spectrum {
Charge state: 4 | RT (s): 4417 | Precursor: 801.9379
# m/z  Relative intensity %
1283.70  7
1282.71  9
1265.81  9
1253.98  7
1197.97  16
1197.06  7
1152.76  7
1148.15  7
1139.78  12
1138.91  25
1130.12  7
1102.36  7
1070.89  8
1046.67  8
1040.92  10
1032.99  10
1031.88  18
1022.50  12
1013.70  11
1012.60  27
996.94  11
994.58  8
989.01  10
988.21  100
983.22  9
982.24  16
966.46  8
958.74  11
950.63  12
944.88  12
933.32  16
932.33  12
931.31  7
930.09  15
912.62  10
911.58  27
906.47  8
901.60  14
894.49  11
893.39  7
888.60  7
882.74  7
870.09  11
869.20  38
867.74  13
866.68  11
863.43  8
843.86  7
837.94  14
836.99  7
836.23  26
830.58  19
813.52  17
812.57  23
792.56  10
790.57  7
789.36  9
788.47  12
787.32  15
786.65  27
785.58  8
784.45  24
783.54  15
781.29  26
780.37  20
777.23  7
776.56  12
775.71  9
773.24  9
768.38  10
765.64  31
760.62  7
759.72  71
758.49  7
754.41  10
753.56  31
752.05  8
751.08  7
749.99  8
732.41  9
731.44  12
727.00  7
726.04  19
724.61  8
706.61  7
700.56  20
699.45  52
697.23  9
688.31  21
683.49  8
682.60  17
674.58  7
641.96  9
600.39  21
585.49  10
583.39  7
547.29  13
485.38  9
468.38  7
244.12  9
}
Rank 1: QSQQDLIDQLLKPEVQESLTVLVDQLPK
Confidence: 99%
Elemental formula: C141H238N36O48 | Theoretical neutral mass: 3203.7289 Da | Precursor error: -2.0 ppm | Explained intensity: 25% | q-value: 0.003 | Protein's organism: Bacillus subtilis
Fragment ions:
244.12  y2
485.38  y4
600.39  y5
699.45  y6
812.57  y7
911.58  y8
1012.60  y9
1282.71  b11
1040.92  b18^2+
468.38  y4-17
583.39  y5-17
994.58  y9-18
988.21  b17-18^2+
700.56  y6 13C
912.62  y8 13C
1013.70  y9 13C
1283.70  b11 13C

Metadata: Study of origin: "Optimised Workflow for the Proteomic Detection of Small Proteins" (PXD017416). The material is from Bacillus subtilis subsp. subtilis str. 168. Recorded for this sample: strain: 168 trp+; material: cells (intracellular proteins); extract: Lys-C digest; method: LTQ Orbitrap Elite, CID. Fragmentation by CID. Fragment masses are of low resolution, good to about 0.5 m/z.